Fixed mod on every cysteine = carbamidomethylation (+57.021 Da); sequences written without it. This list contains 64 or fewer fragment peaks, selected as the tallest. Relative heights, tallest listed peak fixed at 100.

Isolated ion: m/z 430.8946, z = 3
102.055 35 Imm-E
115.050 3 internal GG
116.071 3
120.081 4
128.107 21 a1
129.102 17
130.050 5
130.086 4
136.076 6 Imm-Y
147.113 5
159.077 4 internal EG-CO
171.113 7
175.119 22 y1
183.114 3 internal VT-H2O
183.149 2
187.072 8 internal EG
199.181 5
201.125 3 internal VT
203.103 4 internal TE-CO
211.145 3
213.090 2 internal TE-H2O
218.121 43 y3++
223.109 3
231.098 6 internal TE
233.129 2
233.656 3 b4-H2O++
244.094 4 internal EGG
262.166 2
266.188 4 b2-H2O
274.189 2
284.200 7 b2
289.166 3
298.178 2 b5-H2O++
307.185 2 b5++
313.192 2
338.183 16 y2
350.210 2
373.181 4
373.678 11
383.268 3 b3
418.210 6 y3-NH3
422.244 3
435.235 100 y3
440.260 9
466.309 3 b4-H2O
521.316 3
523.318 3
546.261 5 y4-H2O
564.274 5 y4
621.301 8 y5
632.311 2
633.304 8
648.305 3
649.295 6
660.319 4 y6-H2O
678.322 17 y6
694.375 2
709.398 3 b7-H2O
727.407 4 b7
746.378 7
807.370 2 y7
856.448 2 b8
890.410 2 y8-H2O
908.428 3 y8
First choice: (+42.01)-LKVTEGGEPYR (0.99)
PTMs: acetylation on the N-terminus; Calculated mass: 1289.6616 Da; Mass error: +0.3 ppm; Share of listed intensity explained: 73%; Cleavages seen: 9 of 10; From protein: Neutral alpha-glucosidase AB (GANAB, Q14697); Observed mass: 1289.662 Da; Order taken from the database: L1-K2

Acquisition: Sample species: Homo sapiens. The protein sample was treated with trypsin for digestion. Fragmented by HCD.